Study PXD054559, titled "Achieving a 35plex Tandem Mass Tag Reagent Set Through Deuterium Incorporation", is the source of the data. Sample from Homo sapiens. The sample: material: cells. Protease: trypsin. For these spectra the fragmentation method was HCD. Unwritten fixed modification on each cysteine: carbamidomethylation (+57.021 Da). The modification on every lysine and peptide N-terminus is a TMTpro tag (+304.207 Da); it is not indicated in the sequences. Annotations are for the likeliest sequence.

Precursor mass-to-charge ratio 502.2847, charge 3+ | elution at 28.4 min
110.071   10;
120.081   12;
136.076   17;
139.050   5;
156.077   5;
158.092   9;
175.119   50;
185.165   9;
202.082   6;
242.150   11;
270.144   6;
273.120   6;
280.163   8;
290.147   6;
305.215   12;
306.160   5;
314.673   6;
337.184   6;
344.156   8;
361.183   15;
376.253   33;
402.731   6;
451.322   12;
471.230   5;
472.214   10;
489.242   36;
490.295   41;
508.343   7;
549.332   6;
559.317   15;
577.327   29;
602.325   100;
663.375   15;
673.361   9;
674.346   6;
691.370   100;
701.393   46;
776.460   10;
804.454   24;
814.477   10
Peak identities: y1 at 175.119; y2 at 290.147; y3 at 361.183; y4 at 489.242; y5 at 602.325; y6 at 701.393; y7 at 814.477; b1 at 376.253; b2 at 490.295; b3 at 577.327; b4 at 691.370; b5 at 804.454; y1-NH3 at 158.092; y2-NH3 at 273.120; y3-NH3 at 344.156; y4-H2O at 471.230; y4-NH3 at 472.214; b3-H2O at 559.317; b4-H2O at 673.361; b4-NH3 at 674.346; a3 at 549.332; a4 at 663.375; a5 at 776.460; int. NS at 202.082; int. LQ at 242.150; tag ion at 305.215
Best candidate: ANSNLVLQADR (99%)
Modifications: only the fixed ones
Precursor mass error: -0.5 ppm
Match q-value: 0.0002
Protein's organism: Homo sapiens
Observed mass: 1503.832 Da
Residues whose order the peaks leave open: none